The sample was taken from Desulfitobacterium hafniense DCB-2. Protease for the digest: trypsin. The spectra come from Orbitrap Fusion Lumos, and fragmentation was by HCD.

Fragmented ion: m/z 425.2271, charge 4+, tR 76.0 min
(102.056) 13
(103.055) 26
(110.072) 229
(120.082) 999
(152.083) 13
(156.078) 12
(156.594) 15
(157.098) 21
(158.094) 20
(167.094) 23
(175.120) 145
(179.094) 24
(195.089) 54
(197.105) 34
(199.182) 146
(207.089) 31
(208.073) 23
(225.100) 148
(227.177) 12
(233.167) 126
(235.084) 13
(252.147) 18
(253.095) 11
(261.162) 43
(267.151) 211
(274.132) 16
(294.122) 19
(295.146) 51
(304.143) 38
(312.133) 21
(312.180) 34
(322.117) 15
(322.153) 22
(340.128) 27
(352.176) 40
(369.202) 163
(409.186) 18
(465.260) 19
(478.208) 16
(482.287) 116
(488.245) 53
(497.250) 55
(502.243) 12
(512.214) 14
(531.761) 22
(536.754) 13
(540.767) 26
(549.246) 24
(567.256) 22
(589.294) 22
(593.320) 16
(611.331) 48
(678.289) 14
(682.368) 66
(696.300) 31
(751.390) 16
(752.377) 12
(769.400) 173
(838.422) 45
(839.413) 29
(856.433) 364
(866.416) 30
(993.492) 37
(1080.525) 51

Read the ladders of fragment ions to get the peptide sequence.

A neutral mass of 1696.879 Da follows from the precursor at m/z 425.2271 with charge 4+.

Reading the y ions from the C-terminus, with water plus a proton (19.018) as the start:
y1 175.120: +156.102 = R
y2 312.180: +137.060 = H
y3 369.202: +57.022 = G
y4 482.287: +113.085 = L/I
y5 611.331: +129.044 = E
y6 682.368: +71.037 = A
y7 769.400: +87.032 = S
y8 856.433: +87.033 = S
y9 993.492: +137.059 = H
y10 1080.525: +87.033 = S
From: last y ion; to: whole peptide (MH+); difference: 617.36 = a gap, left open

Partial sequence: [617.36 Da]SHSSAELGHR. Any L could be I.

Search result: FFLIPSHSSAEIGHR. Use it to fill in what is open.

FFLIP accounts for the 617.36 gap (calc. 617.358).
Total: 1696.869 Da calculated, 1696.879 Da from the precursor.

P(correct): 0.99
Explained peaks: 120.08 is imm F, 856.43 is y8, 110.07 is imm H, 267.15 is a2, 769.40 is y7, 369.20 is y3, 225.10 is int(SH), 199.18 is int(LI-CO), 175.12 is y1, 233.17 is int(FL-CO), 482.29 is y4, 682.37 is y6, 497.25 is y9++, 195.09 is int(GH), 488.25 is y9-H2O++, 295.15 is b2, 1080.53 is y10, 611.33 is y5, 838.42 is y8-H2O, 261.16 is int(FL), 352.18 is y3-NH3, 304.14 is int(PSH-H2O), 993.49 is y9, 197.11 is int(SH-CO), 312.18 is y2, 207.09 is int(SH-H2O), 839.41 is y8-NH3, 540.77 is y10++, 167.09 is int(GH-CO), 589.29 is y11++, 567.26 is int(PSHSSA), 322.15 is int(PSH), 531.76 is y10-H2O++, 312.13 is int(SHS), 158.09 is y1-NH3, 294.12 is int(SHS-H2O), 465.26 is y4-NH3, 409.19 is int(PSHS), 751.39 is y7-H2O, 593.32 is y5-H2O, 156.59 is y2++, 102.06 is imm E, 752.38 is y7-NH3, 227.18 is int(LI)